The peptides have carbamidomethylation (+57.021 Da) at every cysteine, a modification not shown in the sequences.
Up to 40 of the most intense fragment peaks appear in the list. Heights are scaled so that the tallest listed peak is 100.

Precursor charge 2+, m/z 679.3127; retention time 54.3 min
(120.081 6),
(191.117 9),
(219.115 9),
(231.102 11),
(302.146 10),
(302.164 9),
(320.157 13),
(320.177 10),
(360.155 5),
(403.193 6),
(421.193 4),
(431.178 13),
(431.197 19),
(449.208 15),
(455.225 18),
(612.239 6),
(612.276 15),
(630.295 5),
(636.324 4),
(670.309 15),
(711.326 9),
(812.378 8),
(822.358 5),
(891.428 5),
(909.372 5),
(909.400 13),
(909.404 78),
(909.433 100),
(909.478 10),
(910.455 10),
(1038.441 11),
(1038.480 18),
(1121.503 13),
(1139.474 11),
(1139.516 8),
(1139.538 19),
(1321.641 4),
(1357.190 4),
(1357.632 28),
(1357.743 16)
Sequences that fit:
#1 AFTEPTVCNYR, probability 99%
PTMs: only the fixed ones
Chemical formula: C59H88N16O19S
Calculated monoisotopic mass: 1356.6132 Da
Error: -1.8 ppm
Bond coverage: 5 of 10
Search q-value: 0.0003
Protein: CUB domain-containing protein (D915_001440, A0A4E0S3I2)
Residues: 172-182
Precursor neutral mass: 1356.611 Da
Fragment matches: 909.433 (y7); 1357.632 (parent); 431.197 (b4-H2O); 455.225 (y7++); 1038.480 (y8); 449.208 (b4); 670.309 (parent-H2O++); 320.157 (b3); 1121.503 (y9-H2O); 302.146 (b3-H2O); 711.326 (y5); 219.115 (b2); 191.117 (a2); 812.378 (y6); 1139.516 (y9); 120.081 (imm F); 891.428 (y7-H2O)

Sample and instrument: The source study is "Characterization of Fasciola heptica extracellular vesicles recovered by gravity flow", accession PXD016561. The sample is from Fasciola hepatica. Recorded for this sample: material: extracellular vesicles from excretory-secretory products; time: adult stage, 5 h culture; extract: gravity flow dialysis isolation. Protease for the digest: trypsin.